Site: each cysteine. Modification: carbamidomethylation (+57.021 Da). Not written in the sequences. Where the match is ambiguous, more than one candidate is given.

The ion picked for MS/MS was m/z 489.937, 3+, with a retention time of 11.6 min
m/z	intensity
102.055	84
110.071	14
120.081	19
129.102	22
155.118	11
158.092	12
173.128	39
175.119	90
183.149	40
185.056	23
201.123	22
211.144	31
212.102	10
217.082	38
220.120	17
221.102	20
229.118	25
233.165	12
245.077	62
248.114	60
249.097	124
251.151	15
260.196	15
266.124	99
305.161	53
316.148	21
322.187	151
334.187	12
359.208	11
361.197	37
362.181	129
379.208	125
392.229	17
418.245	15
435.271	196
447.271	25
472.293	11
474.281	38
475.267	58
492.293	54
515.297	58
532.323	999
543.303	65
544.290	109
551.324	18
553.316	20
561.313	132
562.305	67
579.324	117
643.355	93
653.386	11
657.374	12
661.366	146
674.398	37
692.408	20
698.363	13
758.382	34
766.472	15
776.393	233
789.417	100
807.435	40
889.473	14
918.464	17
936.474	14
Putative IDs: {"QHLLSIDEPLFR": "firm"}
Modifications: none
Chemical formula: C67H106N18O19
Explained intensity: 87%
Neutral mass: 1466.789 Da
Order not shown by the fragments: Q1-H2
Identified fragments: 102.055 (E immonium), 110.071 (H immonium), 120.081 (F immonium), 158.092 (y1-NH3), 173.128 (int LS-CO), 175.119 (y1), 183.149 (int PL-CO), 201.123 (int LS), 211.144 (int PL), 217.082 (int DE-CO), 229.118 (int ID), 245.077 (int DE), 248.114 (b2-H2O), 249.097 (b2-NH3), 251.151 (int HL), 266.124 (b2), 305.161 (y2-NH3), 316.148 (int SID), 322.187 (y2), 361.197 (b3-H2O), 362.181 (b3-NH3), 379.208 (b3), 418.245 (y3-NH3), 435.271 (y3), 474.281 (b4-H2O), 475.267 (b4-NH3), 492.293 (b4), 515.297 (y4-NH3), 532.323 (y4), 561.313 (b5-H2O), 579.324 (b5), 643.355 (y5-H2O), 661.366 (y5), 674.398 (b6-H2O), 692.408 (b6), 758.382 (y6-H2O), 776.393 (y6), 789.417 (b7-H2O), 807.435 (b7), 889.473 (y7), 918.464 (b8-H2O), 936.474 (b8)

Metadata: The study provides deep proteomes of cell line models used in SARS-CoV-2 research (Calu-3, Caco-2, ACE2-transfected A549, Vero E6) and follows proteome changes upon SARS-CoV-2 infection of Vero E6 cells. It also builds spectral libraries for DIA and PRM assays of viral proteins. Sample details: material: cells. The proteins were cleaved with trypsin. Instrument: Orbitrap Fusion Lumos.